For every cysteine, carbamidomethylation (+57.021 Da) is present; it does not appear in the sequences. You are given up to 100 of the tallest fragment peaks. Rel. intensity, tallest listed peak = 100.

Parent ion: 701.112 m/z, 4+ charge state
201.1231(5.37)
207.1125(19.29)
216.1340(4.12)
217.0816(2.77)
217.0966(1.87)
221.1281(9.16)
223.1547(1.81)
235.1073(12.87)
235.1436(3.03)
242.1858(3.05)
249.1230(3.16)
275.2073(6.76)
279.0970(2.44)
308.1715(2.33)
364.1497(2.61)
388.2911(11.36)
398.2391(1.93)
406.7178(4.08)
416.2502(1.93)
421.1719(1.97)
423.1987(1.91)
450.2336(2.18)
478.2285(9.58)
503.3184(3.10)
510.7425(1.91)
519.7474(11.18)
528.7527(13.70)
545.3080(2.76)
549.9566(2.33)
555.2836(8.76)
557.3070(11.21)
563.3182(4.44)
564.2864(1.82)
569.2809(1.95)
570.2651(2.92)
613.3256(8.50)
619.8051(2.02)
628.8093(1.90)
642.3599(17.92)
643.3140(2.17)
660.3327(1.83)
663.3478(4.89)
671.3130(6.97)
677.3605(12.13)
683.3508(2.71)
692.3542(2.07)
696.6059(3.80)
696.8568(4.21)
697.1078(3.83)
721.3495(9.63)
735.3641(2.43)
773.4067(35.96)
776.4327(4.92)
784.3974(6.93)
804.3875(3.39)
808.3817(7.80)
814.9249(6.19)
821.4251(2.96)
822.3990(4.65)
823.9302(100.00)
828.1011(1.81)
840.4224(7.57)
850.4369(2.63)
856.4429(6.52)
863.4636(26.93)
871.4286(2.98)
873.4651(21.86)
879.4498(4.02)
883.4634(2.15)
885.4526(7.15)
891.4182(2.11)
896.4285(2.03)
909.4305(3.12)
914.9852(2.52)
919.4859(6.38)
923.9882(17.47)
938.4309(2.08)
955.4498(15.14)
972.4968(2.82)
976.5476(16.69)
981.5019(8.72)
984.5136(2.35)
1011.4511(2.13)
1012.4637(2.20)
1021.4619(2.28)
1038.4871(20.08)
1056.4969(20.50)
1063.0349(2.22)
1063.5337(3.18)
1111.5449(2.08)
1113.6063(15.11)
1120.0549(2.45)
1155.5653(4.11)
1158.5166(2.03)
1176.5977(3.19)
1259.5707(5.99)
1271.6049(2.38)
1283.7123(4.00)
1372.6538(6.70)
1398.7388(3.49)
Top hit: FSSKLNYDTVTFDGLHISLCDLKK
Estimated confidence: high
Not ruled out: none found
PTMs: only the fixed ones | Monoisotopic mass: 2800.4106 Da | Bonds covered: 20 of 23 | From protein: E3 ubiquitin-protein ligase RBBP6 (RBBP6, Q7Z6E9) | Protein positions: 8-31 | Organism: Homo sapiens | Measured neutral mass: 2800.419 Da | Order not fixed by the main ion series: S3-K4, G14-L15
Fragment annotation:
mz,ion
201.1231,int TV
207.1125,a2
216.1340,int SK
217.0816,int DT
217.0966,b2-H2O
221.1281,int TF-CO
235.1073,b2
242.1858,int KL
249.1230,int TF
275.2073,y2
279.0970,int YD
308.1715,int GLH
364.1497,int TFD
388.2911,y3
416.2502,int SSKL
421.1719,int TFDG
423.1987,int DGLH
450.2336,b4
478.2285,b8++
503.3184,y4
519.7474,b9-H2O++
528.7527,b9++
545.3080,b5-H2O
557.3070,y9++
563.3182,b5
569.2809,b10-H2O++
619.8051,b11-H2O++
628.8093,b11++
642.3599,y11++
660.3327,b6-NH3
663.3478,y5
677.3605,b6
696.6059,precursor-H2O++++
696.8568,precursor-NH3++++
697.1078,precursor-NH3++++ M+1
773.4067,y13++
776.4327,y6
814.9249,y14-H2O++
823.9302,y14++
840.4224,b7
856.4429,y22+++
863.4636,y7
873.4651,y15++
885.4526,y23+++
914.9852,y16-H2O++
923.9882,y16++
938.4309,b8-NH3
955.4498,b8
972.4968,y17-H2O++
976.5476,y8
981.5019,y17++
1038.4871,b9-H2O
1056.4969,b9
1063.0349,y18++
1063.5337,y18++ M+1
1111.5449,y19-NH3++
1113.6063,y9
1120.0549,y19++
1155.5653,b10
1176.5977,y20++
1283.7123,y11
1398.7388,y12

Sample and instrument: Biological source: Homo sapiens. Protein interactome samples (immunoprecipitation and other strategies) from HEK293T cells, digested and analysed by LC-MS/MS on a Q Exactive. The sample: strain: HEK293T; material: cells. enzyme=trypsin. The spectra were recorded with HCD fragmentation.